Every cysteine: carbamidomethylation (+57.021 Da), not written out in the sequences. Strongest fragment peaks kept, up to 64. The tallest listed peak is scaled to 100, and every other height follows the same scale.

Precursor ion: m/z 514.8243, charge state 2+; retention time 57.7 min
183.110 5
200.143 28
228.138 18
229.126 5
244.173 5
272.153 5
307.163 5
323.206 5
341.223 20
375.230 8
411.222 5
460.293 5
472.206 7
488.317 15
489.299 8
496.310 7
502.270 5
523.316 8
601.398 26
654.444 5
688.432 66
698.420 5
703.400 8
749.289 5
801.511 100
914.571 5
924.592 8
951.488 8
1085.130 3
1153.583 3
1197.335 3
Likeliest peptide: NLLSLITVR
Probability correct: 99%
Chemical formula: C46H85N13O13; Calculated monoisotopic mass: 1027.6390 Da; Bonds covered: 6 of 8; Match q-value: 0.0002; Precursor neutral mass: 1027.634 Da; Order not fixed by the main ion series: T7-R9
Peak annotations:
183.110 5 ?
200.143 28 a2
228.138 18 b2
229.126 5 ?
244.173 5 ?
272.153 5 ?
307.163 5 ?
323.206 5 b3-H2O
341.223 20 b3
375.230 8 y3
411.222 5 b4-NH3
460.293 5 ?
472.206 7 ?
488.317 15 y4
489.299 8 ?
496.310 7 ?
502.270 5 ?
523.316 8 b5-H2O
601.398 26 y5
654.444 5 b6
688.432 66 y6
698.420 5 ?
703.400 8 ?
749.289 5 ?
801.511 100 y7
914.571 5 y8
924.592 8 ?
951.488 8 ?
1085.130 3 ?
1153.583 3 ?
1197.335 3 ?

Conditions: The peptides result from digestion with trypsin.